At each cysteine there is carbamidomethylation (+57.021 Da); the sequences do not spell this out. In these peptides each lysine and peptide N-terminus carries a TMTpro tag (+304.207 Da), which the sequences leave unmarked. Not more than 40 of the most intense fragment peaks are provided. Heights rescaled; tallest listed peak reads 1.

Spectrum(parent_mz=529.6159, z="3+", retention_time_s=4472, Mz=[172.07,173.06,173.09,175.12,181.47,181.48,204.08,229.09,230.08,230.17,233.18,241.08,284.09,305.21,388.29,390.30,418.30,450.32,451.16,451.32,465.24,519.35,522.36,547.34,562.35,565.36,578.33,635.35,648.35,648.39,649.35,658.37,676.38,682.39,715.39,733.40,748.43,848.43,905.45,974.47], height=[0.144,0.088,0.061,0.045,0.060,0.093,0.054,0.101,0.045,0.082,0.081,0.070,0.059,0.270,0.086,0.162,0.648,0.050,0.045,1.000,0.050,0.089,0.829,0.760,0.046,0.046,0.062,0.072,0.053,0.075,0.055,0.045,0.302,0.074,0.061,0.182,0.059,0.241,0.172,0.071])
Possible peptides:
#1 LEEGDGCAK | very high, 99%
Modified residues: only the fixed ones
Molecular formula: C54[13C]14H113N13[15N]4O23S
Calculated monoisotopic mass: 1585.8267 Da
Bond coverage: 8 of 8
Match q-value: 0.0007
From protein: Alpha-adducin (Add1, F8WHZ9)
Residues: 649-657
Taxon: Mus musculus
Ions assigned:
  173.06 int. GD
  230.08 int. GDG
  305.21 whole tag
  390.30 a1
  418.30 b1
  451.32 y1
  519.35 a2
  522.36 y2
  547.34 b2
  648.39 a3
  658.37 b3-H2O
  676.38 b3
  682.39 y3
  715.39 b4-H2O
  733.40 b4
  848.43 b5
  905.45 b6

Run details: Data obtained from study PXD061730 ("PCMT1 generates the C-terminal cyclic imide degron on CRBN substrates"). The study's record names Homo sapiens and Mus musculus. The sample: run type: fraction series; material: hippocampus; tmt channels: wild type and Crbn knockout mice (4 each); fraction: 10. Proteins were cut into peptides with trypsin. The mass spectrometer used was Orbitrap Eclipse, with HCD as the fragmentation method.